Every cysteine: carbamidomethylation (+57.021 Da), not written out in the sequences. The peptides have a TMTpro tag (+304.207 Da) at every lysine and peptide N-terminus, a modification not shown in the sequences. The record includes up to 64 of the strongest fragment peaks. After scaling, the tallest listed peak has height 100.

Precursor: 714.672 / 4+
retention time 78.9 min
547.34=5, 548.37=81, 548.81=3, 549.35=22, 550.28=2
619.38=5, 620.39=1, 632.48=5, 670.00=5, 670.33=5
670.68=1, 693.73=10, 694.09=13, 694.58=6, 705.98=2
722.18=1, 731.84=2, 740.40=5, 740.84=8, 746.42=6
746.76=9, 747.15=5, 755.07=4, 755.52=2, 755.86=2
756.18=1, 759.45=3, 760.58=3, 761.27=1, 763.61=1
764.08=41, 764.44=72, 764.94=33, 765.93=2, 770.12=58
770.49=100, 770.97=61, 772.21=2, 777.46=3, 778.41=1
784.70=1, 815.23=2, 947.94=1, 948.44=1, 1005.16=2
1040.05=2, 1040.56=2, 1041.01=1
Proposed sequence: SAVALQHRPVVLFGDLAGTAPK [probable, 90%]
Elemental formula: C118[13C]14H217N31[15N]4O34 | Theoretical neutral mass: 2854.6678 Da | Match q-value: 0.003 | Observed mass: 2854.659 Da
Marked peaks:
  548.37 y2
  619.38 y3
  620.39 y3 13C
  694.09 b17^3+
  746.42 b5
  747.15 y12^2+
  759.45 y5-H2O
  770.49 b20^3+
  777.46 y5
  778.41 y5 13C
  1040.05 b17^2+

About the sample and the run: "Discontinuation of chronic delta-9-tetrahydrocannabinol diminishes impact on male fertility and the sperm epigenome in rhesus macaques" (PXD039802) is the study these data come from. This sample is of Macaca mulatta origin. Sample conditions: run type: fraction series; material: seminal fluid; mixed conditions: pre-THC, moderate THC, heavy THC and post-discontinuation samples plus pooled reference. The digest was prepared with trypsin. Mass spectrometer used: Orbitrap Fusion. Fragment masses are of low resolution, good to about 0.5 m/z.